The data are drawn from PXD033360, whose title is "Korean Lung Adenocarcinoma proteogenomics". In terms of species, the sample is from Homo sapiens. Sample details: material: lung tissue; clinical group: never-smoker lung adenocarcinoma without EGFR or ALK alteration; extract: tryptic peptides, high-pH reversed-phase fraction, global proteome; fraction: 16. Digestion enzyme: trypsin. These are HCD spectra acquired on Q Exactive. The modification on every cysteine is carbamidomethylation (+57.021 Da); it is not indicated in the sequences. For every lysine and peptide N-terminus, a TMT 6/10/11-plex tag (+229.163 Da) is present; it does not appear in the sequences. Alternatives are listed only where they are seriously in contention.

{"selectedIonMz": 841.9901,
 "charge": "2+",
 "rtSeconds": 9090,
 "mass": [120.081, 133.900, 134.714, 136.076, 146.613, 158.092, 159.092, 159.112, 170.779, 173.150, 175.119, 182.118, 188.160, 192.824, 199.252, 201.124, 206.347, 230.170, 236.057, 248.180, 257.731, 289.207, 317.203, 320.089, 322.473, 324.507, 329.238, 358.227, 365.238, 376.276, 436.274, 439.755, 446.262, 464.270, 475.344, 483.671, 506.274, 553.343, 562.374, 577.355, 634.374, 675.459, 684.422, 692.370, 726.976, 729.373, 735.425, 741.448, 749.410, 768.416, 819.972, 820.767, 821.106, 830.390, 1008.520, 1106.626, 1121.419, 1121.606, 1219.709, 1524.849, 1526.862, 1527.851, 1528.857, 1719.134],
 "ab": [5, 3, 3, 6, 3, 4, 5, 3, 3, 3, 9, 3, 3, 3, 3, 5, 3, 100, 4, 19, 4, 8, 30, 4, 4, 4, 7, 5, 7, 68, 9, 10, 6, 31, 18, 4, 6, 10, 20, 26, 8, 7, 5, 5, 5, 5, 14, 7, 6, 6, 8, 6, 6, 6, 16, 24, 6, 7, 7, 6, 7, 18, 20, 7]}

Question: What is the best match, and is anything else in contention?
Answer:
1) SFLGTSGELSVK - 0.99

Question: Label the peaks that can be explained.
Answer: 230.170 cleaved tag, 376.276 y1, 464.270 b2, 317.203 b1, 577.355 b3, 1106.626 y9, 562.374 y3, 475.344 y2, 1008.520 b8, 735.425 b5, 436.274 a2, 289.207 a1, 634.374 b4, 1121.606 b9, 675.459 y4, 1219.709 y10, 446.262 b2-H2O, 120.081 Imm-F, 201.124 int LS

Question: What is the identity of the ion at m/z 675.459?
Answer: The peak at m/z 675.459 is the ion y4, which here means the last 4 residues (LSVK), charge 1+.

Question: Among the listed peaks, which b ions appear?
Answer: b1, b2, b3, b4, b5, b8 and b9.

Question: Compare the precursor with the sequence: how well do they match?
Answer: The theoretical value, m/z 841.9901, yields a relative error of 0.0 ppm.

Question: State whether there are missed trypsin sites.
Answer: None.